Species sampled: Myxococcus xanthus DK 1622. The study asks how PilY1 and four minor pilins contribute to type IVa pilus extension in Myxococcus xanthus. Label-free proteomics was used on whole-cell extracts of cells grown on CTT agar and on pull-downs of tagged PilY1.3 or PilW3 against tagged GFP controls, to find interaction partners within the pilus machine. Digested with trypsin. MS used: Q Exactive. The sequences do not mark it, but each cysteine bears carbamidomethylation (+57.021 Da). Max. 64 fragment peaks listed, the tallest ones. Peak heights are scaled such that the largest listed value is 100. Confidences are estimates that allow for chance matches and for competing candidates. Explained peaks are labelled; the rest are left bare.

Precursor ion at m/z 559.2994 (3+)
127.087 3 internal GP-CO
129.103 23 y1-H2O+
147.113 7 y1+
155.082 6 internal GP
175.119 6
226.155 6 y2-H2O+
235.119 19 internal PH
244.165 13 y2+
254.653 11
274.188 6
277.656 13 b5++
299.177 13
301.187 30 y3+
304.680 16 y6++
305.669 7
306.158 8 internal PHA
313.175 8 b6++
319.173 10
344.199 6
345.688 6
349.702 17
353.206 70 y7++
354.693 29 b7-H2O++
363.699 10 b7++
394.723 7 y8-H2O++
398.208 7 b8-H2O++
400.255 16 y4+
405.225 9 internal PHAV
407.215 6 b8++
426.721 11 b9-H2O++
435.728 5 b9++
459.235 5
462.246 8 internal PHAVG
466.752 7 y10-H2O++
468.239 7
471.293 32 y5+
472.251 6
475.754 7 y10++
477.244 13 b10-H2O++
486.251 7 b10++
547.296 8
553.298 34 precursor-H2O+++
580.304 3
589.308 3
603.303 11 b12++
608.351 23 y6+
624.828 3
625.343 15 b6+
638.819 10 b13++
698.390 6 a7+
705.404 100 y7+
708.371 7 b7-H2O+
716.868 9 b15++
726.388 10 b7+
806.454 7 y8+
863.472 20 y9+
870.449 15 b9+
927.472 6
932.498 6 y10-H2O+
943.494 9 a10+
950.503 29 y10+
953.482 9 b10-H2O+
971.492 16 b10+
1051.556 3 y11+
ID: RKGPDATSGTPHAVGPK
Est. probability: 0.99
Modified residues: none | Molecular formula: C71H118N24O23 | Theoretical neutral mass: 1674.8802 Da | Backbone bonds with an ion: 12 of 16 | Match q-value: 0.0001 | Source protein: RND transporter, hydrophobe/amphiphile efflux-1 (HAE1) family (MXAN_2967, Q1D847) | Residues the ladder does not order: R1-D5